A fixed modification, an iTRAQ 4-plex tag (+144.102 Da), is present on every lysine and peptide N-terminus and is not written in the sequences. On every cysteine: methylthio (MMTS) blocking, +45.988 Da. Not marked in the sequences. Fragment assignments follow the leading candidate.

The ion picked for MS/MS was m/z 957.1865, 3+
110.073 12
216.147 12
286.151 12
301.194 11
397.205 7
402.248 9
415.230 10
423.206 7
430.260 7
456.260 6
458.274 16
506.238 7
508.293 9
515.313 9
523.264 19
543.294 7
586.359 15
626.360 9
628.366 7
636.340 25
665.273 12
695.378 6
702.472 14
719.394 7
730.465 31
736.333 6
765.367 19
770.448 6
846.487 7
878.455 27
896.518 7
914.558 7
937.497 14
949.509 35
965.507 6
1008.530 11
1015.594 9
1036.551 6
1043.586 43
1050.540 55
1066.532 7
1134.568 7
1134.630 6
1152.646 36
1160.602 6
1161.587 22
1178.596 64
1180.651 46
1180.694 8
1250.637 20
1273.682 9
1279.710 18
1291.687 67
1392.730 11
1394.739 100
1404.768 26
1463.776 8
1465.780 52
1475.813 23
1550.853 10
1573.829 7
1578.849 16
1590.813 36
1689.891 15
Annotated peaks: 523.264 = y4; 636.340 = y5; 878.455 = y7; 949.509 = y8; 1050.540 = y9; 1178.596 = y10; 1291.687 = y11; 1404.768 = y12; 1475.813 = y13; 1590.813 = y14; 1689.891 = y15; 216.147 = b1; 458.274 = b3; 730.465 = b4; 914.558 = b6; 1043.586 = b7; 1180.651 = b8; 1279.710 = b9; 1394.739 = b10; 1465.780 = b11; 1578.849 = b12; 846.487 = b13++; 286.151 = y2-NH3; 506.238 = y4-NH3; 1160.602 = y10-H2O; 1161.587 = y10-NH3; 1273.682 = y11-H2O; 1573.829 = y14-NH3; 702.472 = a4; 1015.594 = a7; 1152.646 = a8; 110.073 = imm. H
Ranking:
  AIEKPSEHVDAILQTALEIGYQR, 99%
Molecular formula: C122[13C]6H209N33[15N]2O39 | Mass error: -7.4 ppm | Bonds covered: 16 of 22 | Taxon: Acidithiobacillus ferrooxidans | Order taken from the database: I2-E3, P5-S6, L17-E18, G20-R23

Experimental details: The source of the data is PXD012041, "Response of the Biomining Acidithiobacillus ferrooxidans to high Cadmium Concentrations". The biological source of the sample is Acidithiobacillus ferrooxidans ATCC 53993. Sample conditions: strain: ATCC 53993; material: cells; itraq mix: control (114), adapted to 100 mM CdSO4 (115), 60 min shock in 75 mM CdSO4 (116). The protease here was trypsin. Run on TripleTOF 5600.